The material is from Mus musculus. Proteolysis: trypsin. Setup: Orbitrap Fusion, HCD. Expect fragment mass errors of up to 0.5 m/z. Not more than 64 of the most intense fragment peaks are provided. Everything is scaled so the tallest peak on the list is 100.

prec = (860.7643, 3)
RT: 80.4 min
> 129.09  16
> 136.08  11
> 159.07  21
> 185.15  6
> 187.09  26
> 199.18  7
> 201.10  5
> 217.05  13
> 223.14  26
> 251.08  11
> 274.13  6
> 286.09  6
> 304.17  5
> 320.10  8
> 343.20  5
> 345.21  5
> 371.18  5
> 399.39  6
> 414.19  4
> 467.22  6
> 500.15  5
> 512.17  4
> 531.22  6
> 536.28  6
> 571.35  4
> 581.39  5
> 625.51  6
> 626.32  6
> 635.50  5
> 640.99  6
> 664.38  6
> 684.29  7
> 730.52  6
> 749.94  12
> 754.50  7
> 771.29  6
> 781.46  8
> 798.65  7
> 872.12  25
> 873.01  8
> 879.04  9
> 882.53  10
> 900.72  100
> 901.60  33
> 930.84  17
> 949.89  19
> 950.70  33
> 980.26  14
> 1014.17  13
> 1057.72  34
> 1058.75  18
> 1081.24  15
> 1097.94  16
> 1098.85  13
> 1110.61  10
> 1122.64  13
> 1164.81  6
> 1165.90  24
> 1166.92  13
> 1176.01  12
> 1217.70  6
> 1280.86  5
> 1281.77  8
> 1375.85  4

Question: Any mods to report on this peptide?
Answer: Modifications to report: none.

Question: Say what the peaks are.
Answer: imm(Y) = 136.08 | a2 = 223.14 | b2 = 251.08 | b3-H2O = 320.10 | y3 = 399.39 | b4 = 467.22 | y4 = 512.17 | b5-H2O = 536.28 | y5 = 625.51 | y11 2+ = 640.99 | b6-H2O = 664.38 | y13 2+ = 749.94 | y6 = 754.50 | b7 = 781.46 | y15 2+ = 872.12 | y7 = 882.53 | y16 2+ = 900.72 | y17 2+ = 949.89 | y18 2+ = 1014.17 | y19 2+ = 1057.72 | y9 = 1110.61 | y21 2+ = 1165.90 | y11 = 1280.86

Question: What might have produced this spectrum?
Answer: SYSESQVGPFSMGLDLKEIISHR
Confidence in the match: 99%
Also possible: none found

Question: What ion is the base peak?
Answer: Peak m/z 900.72 -> y16 2+: the last 16 residues (GPFSMGLDLKEIISHR), charge 2+.